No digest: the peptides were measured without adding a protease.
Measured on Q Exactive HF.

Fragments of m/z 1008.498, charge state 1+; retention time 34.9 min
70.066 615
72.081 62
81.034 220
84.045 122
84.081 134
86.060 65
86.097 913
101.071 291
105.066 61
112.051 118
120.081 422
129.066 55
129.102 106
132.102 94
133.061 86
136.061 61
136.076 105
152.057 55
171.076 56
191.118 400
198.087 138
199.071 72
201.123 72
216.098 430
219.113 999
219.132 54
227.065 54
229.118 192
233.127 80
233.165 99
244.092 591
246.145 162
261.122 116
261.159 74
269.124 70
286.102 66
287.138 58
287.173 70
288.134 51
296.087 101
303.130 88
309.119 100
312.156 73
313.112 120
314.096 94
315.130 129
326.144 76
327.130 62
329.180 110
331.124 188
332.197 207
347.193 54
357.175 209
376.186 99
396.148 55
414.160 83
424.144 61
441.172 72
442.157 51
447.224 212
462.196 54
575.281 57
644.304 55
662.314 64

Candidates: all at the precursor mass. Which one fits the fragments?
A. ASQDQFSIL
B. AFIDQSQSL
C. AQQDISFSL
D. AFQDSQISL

AFIDQSQSL, listed as B.

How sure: 0.99
Fragment assignments:
  84.045 imm. Q-NH3
  86.097 imm. L/I
  101.071 imm. Q
  120.081 imm. F
  132.102 y1+
  191.118 a2+
  201.123 y2-H2O+
  219.113 b2+
  219.132 y2+
  303.130 internal SQS
  313.112 internal DQS-H2O
  329.180 y3-H2O+
  331.124 internal DQS
  332.197 b3+
  347.193 y3+
  357.175 internal IDQ
  376.186 internal FID
  447.224 b4+
  575.281 b5+
  644.304 b6-H2O+
  662.314 b6+